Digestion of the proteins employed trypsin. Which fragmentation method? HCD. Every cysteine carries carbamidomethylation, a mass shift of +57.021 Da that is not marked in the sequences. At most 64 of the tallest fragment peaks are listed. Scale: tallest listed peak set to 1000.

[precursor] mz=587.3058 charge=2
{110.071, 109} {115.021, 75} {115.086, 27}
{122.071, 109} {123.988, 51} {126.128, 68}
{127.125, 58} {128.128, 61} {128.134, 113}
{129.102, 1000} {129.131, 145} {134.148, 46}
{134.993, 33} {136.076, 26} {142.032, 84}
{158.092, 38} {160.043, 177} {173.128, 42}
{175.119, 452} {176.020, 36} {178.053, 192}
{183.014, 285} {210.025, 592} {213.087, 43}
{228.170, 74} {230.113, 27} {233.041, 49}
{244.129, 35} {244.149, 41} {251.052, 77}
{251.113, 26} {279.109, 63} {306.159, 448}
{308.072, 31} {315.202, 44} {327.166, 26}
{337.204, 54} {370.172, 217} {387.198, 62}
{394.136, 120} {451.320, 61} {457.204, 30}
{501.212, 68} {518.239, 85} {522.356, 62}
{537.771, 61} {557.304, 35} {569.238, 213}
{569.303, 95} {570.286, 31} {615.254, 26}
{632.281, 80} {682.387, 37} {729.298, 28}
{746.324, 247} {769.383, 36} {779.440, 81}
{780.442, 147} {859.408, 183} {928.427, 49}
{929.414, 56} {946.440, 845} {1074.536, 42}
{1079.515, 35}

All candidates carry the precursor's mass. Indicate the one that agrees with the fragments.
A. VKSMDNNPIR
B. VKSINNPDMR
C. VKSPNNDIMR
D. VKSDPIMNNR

B fits best.

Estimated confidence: 0.99
Peaks accounted for:
y1-NH3	158.092
y1	175.119
b2	228.170
y2	306.159
b3	315.202
y4-NH3	501.212
y4	518.239
y9^2+	537.771
y5-NH3	615.254
y5	632.281
y6-NH3	729.298
y6	746.324
y7	859.408
y8-H2O	928.427
y8-NH3	929.414
y8	946.440
y9	1074.536